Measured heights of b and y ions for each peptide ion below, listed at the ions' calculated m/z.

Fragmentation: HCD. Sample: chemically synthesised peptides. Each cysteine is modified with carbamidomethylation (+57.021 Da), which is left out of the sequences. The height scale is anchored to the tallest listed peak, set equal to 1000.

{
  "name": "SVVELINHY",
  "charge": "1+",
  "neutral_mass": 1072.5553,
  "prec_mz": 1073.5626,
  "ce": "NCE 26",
  "mz_values": [433.18,892.49,528.30,319.14,546.27,641.39,659.35,415.22,788.39,755.43,887.46,286.18,187.11],
  "intensity_values": [1000,830,560,440,380,310,310,270,210,180,160,50,20],
  "ann": ["y3","b8","b5","y2","y4","b6","y5","b4","y6","b7","y7","b3","b2"]
}

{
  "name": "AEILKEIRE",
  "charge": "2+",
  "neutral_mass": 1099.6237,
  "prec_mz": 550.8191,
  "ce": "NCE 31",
  "mz_values": [674.38,787.47,201.09,450.78,546.29,900.55,314.17,417.25,394.24,515.30,337.70,304.16,477.29,684.39],
  "intensity_values": [1000,950,630,500,490,430,410,310,230,180,130,80,80,80],
  "ann": ["y5","y6","b2","y7++","y4","y7","b3","y3","y6++","y8++","y5++","y2","b8++","b6"]
}

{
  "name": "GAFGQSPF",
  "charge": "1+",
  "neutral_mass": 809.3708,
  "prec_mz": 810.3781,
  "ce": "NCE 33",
  "mz_values": [263.14,333.16,350.17,276.13,548.25,166.09,461.21,129.07,645.30,682.32,478.23],
  "intensity_values": [1000,430,410,140,140,50,50,20,20,20,10],
  "ann": ["y2","b4","y3","b3","b6","y1","b5","b2","b7","y6","y4"]
}